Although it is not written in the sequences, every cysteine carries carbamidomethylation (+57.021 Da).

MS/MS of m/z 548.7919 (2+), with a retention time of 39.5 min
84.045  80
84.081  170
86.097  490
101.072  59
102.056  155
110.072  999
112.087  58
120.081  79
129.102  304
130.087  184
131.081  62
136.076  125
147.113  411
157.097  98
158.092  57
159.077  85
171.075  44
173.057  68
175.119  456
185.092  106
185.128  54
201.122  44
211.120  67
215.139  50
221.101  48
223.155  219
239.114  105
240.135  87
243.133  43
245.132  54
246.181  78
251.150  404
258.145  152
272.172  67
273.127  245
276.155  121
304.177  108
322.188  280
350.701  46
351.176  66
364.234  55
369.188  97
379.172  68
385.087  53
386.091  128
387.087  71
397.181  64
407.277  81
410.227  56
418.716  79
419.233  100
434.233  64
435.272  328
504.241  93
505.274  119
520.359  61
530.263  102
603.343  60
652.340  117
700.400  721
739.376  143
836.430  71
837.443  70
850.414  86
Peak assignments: 175.12 is y1 +R, 603.34 is y5, 700.40 is y6 +P, 350.70 is y6(2+), 837.44 is y7 +H, 419.23 is y7(2+), 505.27 is y9(2+) +AT, 159.08 is b2 +SA, 397.18 is b4 +TH, 158.09 is y1-NH3, 410.23 is y7-H2O(2+), 379.17 is b4-H2O, 131.08 is a2, 369.19 is a4, 86.10 is L/I immonium, 110.07 is H immonium, 112.09 is R-NH3 immonium
Sequence: SATHPSLLDR
P(correct): 0.99
Formula: C46H77N15O16 | Precursor mass error: +1.8 ppm | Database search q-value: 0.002 | Organism: Caenorhabditis elegans | Measured neutral mass: 1095.569 Da | Order not fixed by the main ion series: S6-D9

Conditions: Species listed for the study: Caenorhabditis elegans and Homo sapiens. Digested with trypsin. Fragment spectra were generated by HCD and measured on Q Exactive HF.